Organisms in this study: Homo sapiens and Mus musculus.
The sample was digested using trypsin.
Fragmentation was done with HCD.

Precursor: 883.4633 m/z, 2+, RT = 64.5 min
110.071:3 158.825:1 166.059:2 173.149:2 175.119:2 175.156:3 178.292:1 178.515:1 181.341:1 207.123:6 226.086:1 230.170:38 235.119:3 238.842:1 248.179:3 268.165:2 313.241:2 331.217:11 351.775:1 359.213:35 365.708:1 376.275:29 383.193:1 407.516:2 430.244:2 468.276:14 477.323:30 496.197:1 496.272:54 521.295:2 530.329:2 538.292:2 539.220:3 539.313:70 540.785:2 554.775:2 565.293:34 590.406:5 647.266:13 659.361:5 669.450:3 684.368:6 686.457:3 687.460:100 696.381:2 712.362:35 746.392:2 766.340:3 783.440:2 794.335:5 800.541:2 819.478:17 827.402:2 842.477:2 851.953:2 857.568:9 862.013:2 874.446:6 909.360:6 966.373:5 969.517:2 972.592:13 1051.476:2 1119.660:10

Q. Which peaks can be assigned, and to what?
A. 110.07 = imm(H) | 230.17 = cleaved tag | 268.17 = GIP internal | 331.22 = a1 | 359.21 = b1 | 376.28 = y1 | 383.19 = DGIP internal | 468.28 = a2 | 477.32 = y2 | 496.27 = b2 | 590.41 = y3 | 647.27 = b3 | 669.45 = y4-H2O | 687.46 = y4 | 766.34 = a4 | 794.34 = b4 | 800.54 = y5 | 857.57 = y6 | 909.36 = b5 | 966.37 = b6 | 972.59 = y7 | 1119.66 = y8

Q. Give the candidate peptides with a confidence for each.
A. (+229.16)-EHC(+47.98)FDGIPITK(+229.16)
Assignment confidence: 0.90